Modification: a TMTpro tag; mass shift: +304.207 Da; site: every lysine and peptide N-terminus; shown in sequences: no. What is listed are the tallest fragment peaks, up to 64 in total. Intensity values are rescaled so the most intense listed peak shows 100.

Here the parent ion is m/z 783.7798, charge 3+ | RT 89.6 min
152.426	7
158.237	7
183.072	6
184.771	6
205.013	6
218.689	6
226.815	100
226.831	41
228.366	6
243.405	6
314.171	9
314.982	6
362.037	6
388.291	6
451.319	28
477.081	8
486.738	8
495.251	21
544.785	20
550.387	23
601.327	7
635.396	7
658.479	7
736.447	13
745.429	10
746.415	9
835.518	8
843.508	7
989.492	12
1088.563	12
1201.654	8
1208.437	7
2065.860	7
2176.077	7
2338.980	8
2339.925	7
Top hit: QANQGGEVLAEIVN[Deamidated]AVK
Assignment confidence: probable
Competing matches: none
Modifications: deamidation on N14
Monoisotopic mass: 2348.3197 Da
Error: -0.9 ppm
Share of listed intensity explained: 28%
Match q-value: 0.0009
Protein match: Mcp protein (mcp, Q6MPC5)
Position in protein: 392-408
Observed mass: 2348.318 Da
Fragment annotation:
451.319: y1+
550.387: y2+
736.447: y4+
1088.563: b8+
989.492: b7+
314.171: int(LAE)
746.415: b4+
835.518: y5+
1201.654: b9+
601.327: b3-NH3+

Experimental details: Proteolysis was carried out with trypsin. These spectra were measured on Orbitrap Fusion Lumos.